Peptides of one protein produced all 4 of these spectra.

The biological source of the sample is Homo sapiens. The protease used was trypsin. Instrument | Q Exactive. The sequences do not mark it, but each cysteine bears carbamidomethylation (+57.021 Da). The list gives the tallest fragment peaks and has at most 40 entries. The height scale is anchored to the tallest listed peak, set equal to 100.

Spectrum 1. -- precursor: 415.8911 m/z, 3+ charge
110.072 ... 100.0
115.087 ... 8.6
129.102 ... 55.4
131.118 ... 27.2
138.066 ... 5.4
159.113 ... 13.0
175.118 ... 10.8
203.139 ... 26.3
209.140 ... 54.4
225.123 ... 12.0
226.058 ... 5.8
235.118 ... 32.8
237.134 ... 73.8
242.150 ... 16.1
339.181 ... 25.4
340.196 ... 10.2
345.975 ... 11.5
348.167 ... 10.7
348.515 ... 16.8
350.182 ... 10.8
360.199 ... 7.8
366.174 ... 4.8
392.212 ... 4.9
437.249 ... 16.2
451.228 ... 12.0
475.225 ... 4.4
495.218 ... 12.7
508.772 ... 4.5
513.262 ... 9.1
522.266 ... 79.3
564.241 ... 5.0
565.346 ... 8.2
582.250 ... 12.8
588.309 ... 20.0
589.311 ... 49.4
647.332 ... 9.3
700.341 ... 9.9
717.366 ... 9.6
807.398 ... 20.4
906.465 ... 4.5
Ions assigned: {"203.139": "y2", "340.196": "y3", "437.249": "y4", "565.346": "y5", "237.134": "b2", "366.174": "b3", "495.218": "b4", "582.250": "b5", "906.465": "b8", "522.266": "b9^2", "348.167": "b3-H2O", "564.241": "b5-H2O", "513.262": "b9-H2O^2", "209.140": "a2", "235.118": "int(PH)", "110.072": "immonium H"}
Assignment: HVEESVKPHLA
Est. probability: 99%

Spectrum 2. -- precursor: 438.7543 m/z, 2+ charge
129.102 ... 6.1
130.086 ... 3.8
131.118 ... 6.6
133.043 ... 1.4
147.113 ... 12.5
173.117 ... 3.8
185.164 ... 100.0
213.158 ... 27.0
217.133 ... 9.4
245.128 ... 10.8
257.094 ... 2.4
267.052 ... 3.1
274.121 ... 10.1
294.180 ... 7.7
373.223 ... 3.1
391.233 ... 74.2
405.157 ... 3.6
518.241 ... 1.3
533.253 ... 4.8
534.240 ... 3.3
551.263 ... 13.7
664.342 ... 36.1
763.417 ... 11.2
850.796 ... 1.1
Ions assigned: {"147.113": "y1", "294.180": "y2", "391.233": "y3", "551.263": "y4", "664.342": "y5", "763.417": "y6", "213.158": "b2", "129.102": "y1-H2O", "130.086": "y1-NH3", "373.223": "y3-H2O", "533.253": "y4-H2O", "534.240": "y4-NH3", "185.164": "a2", "217.133": "int(PF-CO)", "245.128": "int(PF)", "274.121": "int(LC)", "405.157": "int(CPF)", "518.241": "int(LCPF)", "133.043": "immonium C(cam)"}
Assignment: LVLCPFK
Est. probability: 99%

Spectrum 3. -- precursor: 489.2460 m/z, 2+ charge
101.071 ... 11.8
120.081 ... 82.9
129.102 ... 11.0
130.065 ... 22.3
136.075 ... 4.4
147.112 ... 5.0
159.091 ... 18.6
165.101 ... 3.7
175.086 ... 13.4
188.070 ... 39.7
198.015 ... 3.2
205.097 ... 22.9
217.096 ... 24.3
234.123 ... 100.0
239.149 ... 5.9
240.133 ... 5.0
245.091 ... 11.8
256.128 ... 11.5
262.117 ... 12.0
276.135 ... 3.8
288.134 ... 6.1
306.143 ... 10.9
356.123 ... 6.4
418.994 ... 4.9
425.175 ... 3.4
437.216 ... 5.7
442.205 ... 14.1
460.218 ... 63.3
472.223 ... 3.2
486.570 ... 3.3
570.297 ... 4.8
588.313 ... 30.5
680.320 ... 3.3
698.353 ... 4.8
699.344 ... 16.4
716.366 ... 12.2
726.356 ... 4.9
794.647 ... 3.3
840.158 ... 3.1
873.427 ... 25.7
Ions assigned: {"205.097": "y1", "306.143": "y2", "460.218": "y4", "588.313": "y5", "716.366": "y6", "262.117": "b2", "288.134": "y2-H2O", "442.205": "y4-H2O", "570.297": "y5-H2O", "698.353": "y6-H2O", "699.344": "y6-NH3", "245.091": "b2-NH3", "234.123": "a2", "256.128": "int(PGT)", "276.135": "int(FQ)", "101.071": "immonium Q", "120.081": "immonium F", "159.091": "immonium W"}
Assignment: NFQKPGTW
Est. probability: 99%

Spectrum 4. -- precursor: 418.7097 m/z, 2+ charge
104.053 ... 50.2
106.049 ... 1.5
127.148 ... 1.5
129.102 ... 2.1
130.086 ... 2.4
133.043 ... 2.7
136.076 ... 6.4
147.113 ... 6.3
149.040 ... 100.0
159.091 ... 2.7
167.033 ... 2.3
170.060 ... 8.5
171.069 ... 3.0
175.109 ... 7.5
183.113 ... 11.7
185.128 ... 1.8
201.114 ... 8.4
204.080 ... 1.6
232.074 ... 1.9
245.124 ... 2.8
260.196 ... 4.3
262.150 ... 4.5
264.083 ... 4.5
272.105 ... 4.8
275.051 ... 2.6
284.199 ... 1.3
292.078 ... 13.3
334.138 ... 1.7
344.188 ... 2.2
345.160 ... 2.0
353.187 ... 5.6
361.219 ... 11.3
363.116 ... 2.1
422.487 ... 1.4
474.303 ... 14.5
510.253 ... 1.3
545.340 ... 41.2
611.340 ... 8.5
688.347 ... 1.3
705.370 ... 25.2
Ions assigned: {"262.150": "y2", "361.219": "y3", "474.303": "y4", "545.340": "y5", "705.370": "y6", "353.187": "y6^2", "292.078": "b2", "363.116": "b3", "245.124": "y2-NH3", "344.188": "y3-NH3", "688.347": "y6-NH3", "264.083": "a2", "185.128": "int(AL)", "204.080": "int(CA-CO)", "232.074": "int(CA)", "284.199": "int(ALV)", "345.160": "int(CAL)", "104.053": "immonium M", "133.043": "immonium C(cam)"}
Assignment: MCALVSR
Est. probability: 99%

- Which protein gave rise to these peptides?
  TNF receptor-associated factor 4 (TRAF4, Q9BUZ4).

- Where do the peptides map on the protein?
  LVLCPFK (247-253), HVEESVKPHLA (269-279), MCALVSR (281-287), NFQKPGTW (416-423).

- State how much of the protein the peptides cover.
  Coverage 7% (33/470 residues).